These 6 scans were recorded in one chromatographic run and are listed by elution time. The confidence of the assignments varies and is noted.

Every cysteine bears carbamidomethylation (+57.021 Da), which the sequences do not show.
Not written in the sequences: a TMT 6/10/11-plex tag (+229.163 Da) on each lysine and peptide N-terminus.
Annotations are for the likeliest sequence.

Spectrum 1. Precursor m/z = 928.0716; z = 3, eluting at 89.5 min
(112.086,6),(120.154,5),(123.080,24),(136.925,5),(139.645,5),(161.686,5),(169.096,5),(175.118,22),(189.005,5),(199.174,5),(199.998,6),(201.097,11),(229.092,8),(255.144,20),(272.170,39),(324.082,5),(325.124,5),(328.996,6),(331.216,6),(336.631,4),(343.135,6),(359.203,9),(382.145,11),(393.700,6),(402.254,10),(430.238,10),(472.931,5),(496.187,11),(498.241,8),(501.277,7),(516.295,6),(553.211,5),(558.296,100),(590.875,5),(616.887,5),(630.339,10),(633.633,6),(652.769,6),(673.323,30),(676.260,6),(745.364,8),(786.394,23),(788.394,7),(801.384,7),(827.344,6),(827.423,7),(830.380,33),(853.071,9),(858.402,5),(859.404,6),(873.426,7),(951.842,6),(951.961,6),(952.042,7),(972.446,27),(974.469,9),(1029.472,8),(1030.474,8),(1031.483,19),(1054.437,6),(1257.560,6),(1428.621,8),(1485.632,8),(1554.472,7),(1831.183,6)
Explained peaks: 175.118 y1 | 272.170 y2 | 359.203 y3 | 430.238 y4 | 501.277 y5 | 558.296 y6 | 673.323 y7 | 801.384 y9 | 858.402 y10 | 972.446 y12 | 1029.472 y13 | 1257.560 y17 | 1428.621 y20 | 1485.632 y21 | 331.216 b1 | 402.254 b2 | 516.295 b4 | 630.339 b6 | 255.144 y2-NH3 | 786.394 b8-H3PO4 | 873.426 b9-H3PO4 | 974.469 b10-H3PO4 | 1054.437 b10-H2O | 1031.483 b11-H3PO4 | 169.096 int. PA | 229.092 int. GGGG | 112.086 immonium R-NH3 | 1030.474 y13 13C
Top candidate: TAGGGGS(ph)SSTGPAGGGGGGGGGGGGGAN(deam)GAASPR - 90%
PTMs: phosphorylation on S7 and deamidation on N28 | Matched intensity: 60% | Organism: Chlamydomonas reinhardtii

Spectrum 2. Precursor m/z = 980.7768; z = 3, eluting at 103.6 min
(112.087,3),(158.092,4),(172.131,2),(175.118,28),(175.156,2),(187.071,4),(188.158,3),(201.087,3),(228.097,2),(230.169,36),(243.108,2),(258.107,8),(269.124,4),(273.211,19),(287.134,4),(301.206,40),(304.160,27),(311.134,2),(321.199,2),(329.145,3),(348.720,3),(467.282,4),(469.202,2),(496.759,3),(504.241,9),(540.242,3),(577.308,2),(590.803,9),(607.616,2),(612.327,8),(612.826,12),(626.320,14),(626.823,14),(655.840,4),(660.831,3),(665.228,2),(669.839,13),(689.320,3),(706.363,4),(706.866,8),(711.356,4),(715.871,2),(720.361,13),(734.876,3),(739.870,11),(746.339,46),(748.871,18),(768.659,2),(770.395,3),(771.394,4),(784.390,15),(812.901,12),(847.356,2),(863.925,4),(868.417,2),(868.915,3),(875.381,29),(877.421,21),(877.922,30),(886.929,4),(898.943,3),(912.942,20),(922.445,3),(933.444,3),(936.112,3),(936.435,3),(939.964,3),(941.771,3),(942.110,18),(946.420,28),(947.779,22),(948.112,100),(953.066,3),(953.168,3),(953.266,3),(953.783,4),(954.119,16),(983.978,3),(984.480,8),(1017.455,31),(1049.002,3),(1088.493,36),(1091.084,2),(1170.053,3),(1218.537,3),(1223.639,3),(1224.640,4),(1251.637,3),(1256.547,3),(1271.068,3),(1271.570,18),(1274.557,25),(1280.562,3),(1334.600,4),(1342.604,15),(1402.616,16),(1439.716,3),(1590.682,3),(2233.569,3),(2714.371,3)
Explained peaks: 175.118 y1 | 304.160 y2 | 504.241 y4 | 689.320 y6 | 746.339 y7 | 875.381 y8 | 946.420 y9 | 1017.455 y10 | 1088.493 y11 | 1274.557 y13 | 1402.616 y15 | 1590.682 y17 | 301.206 b1 | 321.199 b4^2 | 1218.537 b27^2 | 158.092 y1-NH3 | 287.134 y2-NH3 | 1256.547 y13-H2O | 1271.068 y30-H3PO4^2 | 467.282 b3-H2O | 590.803 b13-H3PO4^2 | 1251.637 b14-H3PO4 | 626.320 b14-H3PO4^2 | 669.839 b15-H3PO4^2 | 1439.716 b16-H3PO4 | 720.361 b16-H3PO4^2 | 748.871 b17-H3PO4^2 | 784.390 b18-H3PO4^2 | 812.901 b19-H3PO4^2 | 877.421 b20-H3PO4^2 | 912.942 b21-H3PO4^2 | 983.978 b23-H3PO4^2 | 273.211 a1 | 947.779 precursor-H3PO4^3 | 187.071 int. GE | 201.087 int. EA | 243.108 int. GGQ | 258.107 int. AGE | 311.134 int. QAE-H2O | 329.145 int. QAE | 112.087 immonium R-NH3 | 230.169 cleaved tag | 626.823 b14-H3PO4^2 13C | 877.922 b20-H3PO4^2 13C | 948.112 precursor-H3PO4^3 13C | 984.480 b23-H3PO4^2 13C | 1271.570 y30-H3PO4^2 13C
Top candidate: APSRT(ph)GGGGGGGGASTGAGEAAAEGGQAEER isolated at M+1 - 60%; alternatively APS(ph)RTGGGGGGGGASTGAGEAAAEGGQAEER isolated at M+1 - 40%
Same sequence; the site is what is uncertain.
Organism: Chlamydomonas reinhardtii

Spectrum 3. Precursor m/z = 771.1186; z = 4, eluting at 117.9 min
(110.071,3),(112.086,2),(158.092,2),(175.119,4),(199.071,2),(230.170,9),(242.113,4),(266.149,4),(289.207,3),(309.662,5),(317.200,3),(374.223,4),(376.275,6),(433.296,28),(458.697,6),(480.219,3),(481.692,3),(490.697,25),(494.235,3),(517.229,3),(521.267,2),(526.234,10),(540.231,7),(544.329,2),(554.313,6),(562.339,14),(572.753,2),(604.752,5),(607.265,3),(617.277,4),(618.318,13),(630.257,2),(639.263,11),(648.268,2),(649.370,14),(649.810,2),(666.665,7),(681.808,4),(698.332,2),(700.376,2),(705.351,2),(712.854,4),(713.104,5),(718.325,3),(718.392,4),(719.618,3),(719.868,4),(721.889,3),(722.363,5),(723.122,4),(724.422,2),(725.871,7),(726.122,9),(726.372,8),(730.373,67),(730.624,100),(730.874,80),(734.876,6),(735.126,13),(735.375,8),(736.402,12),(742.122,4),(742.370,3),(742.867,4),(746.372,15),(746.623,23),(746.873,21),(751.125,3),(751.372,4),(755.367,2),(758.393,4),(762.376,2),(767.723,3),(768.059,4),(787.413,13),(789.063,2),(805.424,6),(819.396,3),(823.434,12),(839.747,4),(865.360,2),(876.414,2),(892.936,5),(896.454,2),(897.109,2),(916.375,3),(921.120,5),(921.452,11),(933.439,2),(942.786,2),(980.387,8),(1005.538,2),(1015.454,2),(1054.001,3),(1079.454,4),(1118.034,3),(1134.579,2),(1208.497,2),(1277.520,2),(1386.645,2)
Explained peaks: 175.119 y1 | 521.267 y5 | 309.662 y6^2 | 705.351 y7 | 762.376 y8 | 819.396 y9 | 876.414 y10 | 933.439 y11 | 1386.645 y18 | 892.936 y21^2 | 666.665 y23^3 | 317.200 b1 | 374.223 b2 | 618.318 b4 | 896.454 b15^2 | 158.092 y1-NH3 | 554.313 b4-CH4SO | 724.422 b6-CH4SO | 289.207 a1 | 746.372 precursor-H3PO4^4 | 112.086 immonium R-NH3 | 230.170 cleaved tag | 746.623 precursor-H3PO4^4 13C | 746.873 precursor-H3PO4^4 13C2
Top candidate: SGPM(ox)LGAGS(ph)GRLERPGGAGGGGGGGSPSTTGR isolated at M+1 - 90%
PTMs: oxidation on M4 and phosphorylation on S9 | Matched intensity: 18% | Organism: Chlamydomonas reinhardtii

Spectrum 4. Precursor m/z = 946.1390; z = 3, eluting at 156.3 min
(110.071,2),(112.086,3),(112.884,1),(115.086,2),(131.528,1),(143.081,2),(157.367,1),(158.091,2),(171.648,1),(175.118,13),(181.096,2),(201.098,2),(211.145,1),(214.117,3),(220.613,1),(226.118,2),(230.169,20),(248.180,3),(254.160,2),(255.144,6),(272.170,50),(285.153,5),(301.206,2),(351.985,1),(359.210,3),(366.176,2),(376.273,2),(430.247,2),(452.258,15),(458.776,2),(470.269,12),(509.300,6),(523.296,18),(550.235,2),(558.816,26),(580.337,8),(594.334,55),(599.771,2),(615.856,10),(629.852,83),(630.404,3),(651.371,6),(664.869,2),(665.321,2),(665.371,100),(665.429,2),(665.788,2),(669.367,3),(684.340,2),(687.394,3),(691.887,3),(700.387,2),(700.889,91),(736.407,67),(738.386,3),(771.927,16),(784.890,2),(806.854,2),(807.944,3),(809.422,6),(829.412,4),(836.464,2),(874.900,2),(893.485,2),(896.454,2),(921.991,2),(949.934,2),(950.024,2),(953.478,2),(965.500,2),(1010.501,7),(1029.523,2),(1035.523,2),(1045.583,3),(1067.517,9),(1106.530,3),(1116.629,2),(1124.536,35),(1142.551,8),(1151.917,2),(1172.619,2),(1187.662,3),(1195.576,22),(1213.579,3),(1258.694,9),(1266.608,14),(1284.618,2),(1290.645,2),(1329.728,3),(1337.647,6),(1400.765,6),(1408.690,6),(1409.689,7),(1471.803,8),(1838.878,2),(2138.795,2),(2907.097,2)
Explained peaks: 175.118 y1 | 272.170 y2 | 470.269 y4 | 669.367 y6 | 359.210 b1 | 430.247 b2 | 458.776 b4^2 | 1045.583 b5 | 523.296 b5^2 | 1116.629 b6 | 558.816 b6^2 | 1187.662 b7 | 594.334 b7^2 | 1258.694 b8 | 629.852 b8^2 | 1329.728 b9 | 665.371 b9^2 | 1400.765 b10 | 700.889 b10^2 | 1471.803 b11 | 736.407 b11^2 | 771.927 b12^2 | 158.091 y1-NH3 | 254.160 y2-H2O | 255.144 y2-NH3 | 452.258 y4-H2O | 738.386 y7-H3PO4 | 809.422 y8-H3PO4 | 896.454 y9-H3PO4 | 953.478 y10-H3PO4 | 1010.501 y11-H3PO4 | 1067.517 y12-H3PO4 | 1124.536 y13-H3PO4 | 1195.576 y14-H3PO4 | 1266.608 y15-H3PO4 | 1337.647 y16-H3PO4 | 1408.690 y17-H3PO4 | 691.887 b10-H2O^2 | 115.086 int. AA-CO | 143.081 int. AA | 214.117 int. AAA | 226.118 int. QP | 285.153 int. AAAA | 112.086 immonium R-NH3 | 230.169 cleaved tag | 1409.689 y17-H3PO4 13C
Top candidate: EAKEEAAAAAAAAGGGGSAS(ph)AQPTPR isolated at M+1 - 60%; alternatively EAKEEAAAAAAAAGGGGSASAQPT(ph)PR isolated at M+1 - 35%
Same sequence; the site is what is uncertain.
Organism: Chlamydomonas reinhardtii

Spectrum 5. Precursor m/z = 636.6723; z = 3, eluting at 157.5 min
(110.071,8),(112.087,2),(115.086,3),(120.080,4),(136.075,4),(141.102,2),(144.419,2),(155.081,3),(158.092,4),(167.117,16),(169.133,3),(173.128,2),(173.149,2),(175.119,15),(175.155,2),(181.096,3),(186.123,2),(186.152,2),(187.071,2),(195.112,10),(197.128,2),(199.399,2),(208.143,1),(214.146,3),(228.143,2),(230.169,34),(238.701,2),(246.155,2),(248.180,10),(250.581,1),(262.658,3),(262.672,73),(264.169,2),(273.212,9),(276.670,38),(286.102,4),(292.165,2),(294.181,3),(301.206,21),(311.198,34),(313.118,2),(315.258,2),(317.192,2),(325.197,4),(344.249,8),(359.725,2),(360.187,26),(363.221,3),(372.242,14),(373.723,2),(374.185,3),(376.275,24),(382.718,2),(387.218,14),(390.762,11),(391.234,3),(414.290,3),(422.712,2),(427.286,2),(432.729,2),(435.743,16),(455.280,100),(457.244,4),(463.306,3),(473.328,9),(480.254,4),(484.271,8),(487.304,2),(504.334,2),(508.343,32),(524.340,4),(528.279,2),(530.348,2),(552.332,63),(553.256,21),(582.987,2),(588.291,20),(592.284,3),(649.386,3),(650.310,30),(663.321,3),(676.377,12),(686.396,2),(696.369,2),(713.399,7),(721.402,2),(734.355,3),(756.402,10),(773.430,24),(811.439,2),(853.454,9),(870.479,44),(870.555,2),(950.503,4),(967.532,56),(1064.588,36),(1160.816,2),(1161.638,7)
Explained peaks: 175.119 y1 | 246.155 y2 | 317.192 y3 | 480.254 y4 | 676.377 y6 | 773.430 y7 | 387.218 y7^2 | 870.479 y8 | 435.743 y8^2 | 967.532 y9 | 484.271 y9^2 | 1064.588 y10 | 1161.638 y11 | 301.206 b1 | 372.242 b2 | 553.256 b3 | 650.310 b4 | 158.092 y1-NH3 | 228.143 y2-H2O | 756.402 y7-NH3 | 853.454 y8-NH3 | 950.503 y9-NH3 | 455.280 b3-H3PO4 | 552.332 b4-H3PO4 | 649.386 b5-H3PO4 | 273.212 a1 | 344.249 a2 | 167.117 int. PP-CO | 169.133 int. PV-CO | 195.112 int. PP | 197.128 int. PV | 292.165 int. PPP | 294.181 int. PPV | 391.234 int. PPPV | 457.244 int. PPVY | 528.279 int. PPVYA | 112.087 immonium R-NH3 | 136.075 immonium Y | 230.169 cleaved tag
Top candidate: AAT(ph)PPPPPPPPVYAAR - 99%
PTMs: phosphorylation on T3 | Matched intensity: 61% | Organism: Chlamydomonas reinhardtii

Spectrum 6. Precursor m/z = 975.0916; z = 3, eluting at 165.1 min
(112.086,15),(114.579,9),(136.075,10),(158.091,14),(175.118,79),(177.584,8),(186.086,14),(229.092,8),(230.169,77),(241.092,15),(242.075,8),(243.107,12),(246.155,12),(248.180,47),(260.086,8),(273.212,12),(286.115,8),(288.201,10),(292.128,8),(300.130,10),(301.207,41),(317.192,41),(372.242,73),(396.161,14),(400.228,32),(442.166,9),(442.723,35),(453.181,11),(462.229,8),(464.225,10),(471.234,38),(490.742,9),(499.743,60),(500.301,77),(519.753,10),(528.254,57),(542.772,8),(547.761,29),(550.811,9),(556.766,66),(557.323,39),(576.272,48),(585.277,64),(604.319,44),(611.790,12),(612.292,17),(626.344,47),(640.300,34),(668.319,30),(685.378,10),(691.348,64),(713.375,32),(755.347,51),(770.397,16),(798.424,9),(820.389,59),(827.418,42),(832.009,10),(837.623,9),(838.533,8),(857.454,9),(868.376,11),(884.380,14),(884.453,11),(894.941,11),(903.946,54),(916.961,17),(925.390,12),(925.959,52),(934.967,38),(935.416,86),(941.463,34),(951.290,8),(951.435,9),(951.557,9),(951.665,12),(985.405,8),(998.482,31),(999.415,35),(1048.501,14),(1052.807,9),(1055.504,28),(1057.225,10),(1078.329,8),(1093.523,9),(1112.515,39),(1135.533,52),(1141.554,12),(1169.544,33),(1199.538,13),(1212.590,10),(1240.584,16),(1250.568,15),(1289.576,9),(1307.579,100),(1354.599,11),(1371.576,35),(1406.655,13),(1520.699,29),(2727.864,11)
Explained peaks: 175.118 y1 | 246.155 y2 | 317.192 y3 | 464.225 y4 | 668.319 y6 | 755.347 y7 | 884.380 y8 | 999.415 y9 | 1112.515 y10 | 1199.538 y11 | 1371.576 y13 | 301.207 b1 | 372.242 b2 | 500.301 b3 | 557.323 b4 | 868.376 b7 | 925.390 b8 | 158.091 y1-NH3 | 400.228 y4-CH4SO | 604.319 y6-CH4SO | 691.348 y7-CH4SO | 820.389 y8-CH4SO | 935.416 y9-CH4SO | 1048.501 y10-CH4SO | 1135.533 y11-CH4SO | 1250.568 y12-CH4SO | 1307.579 y13-CH4SO | 1406.655 y14-CH4SO | 1520.699 y16-CH4SO | 626.344 b5-H3PO4 | 713.375 b6-H3PO4 | 770.397 b7-H3PO4 | 827.418 b8-H3PO4 | 941.463 b10-H3PO4 | 998.482 b11-H3PO4 | 1055.504 b12-H3PO4 | 1169.544 b14-H3PO4 | 1240.584 b15-H3PO4 | 273.212 a1 | 186.086 int. GGA | 229.092 int. GGGG | 242.075 int. GDS-H2O | 243.107 int. GGGA | 260.086 int. GDS | 292.128 int. SGF | 112.086 immonium R-NH3 | 230.169 cleaved tag
Top candidate: AAQGS(ph)SGGGGGGGGAGGVGDSIDESGFM(ox)AAR isolated at M+1 - 80%; alternatively AAQGSS(ph)GGGGGGGGAGGVGDSIDESGFM(ox)AAR isolated at M+1 - 20%
Same sequence; the site is what is uncertain.
Organism: Chlamydomonas reinhardtii

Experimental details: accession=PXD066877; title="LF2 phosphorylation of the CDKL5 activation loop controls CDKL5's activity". Taxonomy: Chlamydomonas reinhardtii. The study asks how the kinase CDKL5 (LF5) is activated by LF2 and how its loss changes cilia in Chlamydomonas. Purified flagella from wild type and lf5 mutant cells, along with CDKL5 mutant and rescued strains, were compared by TMT-labelled proteomics and phosphoproteomics. Each run holds a TMT mix of several strains. Sample conditions: method: TMT 6-plex, Q Exactive Plus. enzyme=trypsin. The fragmentation method was HCD.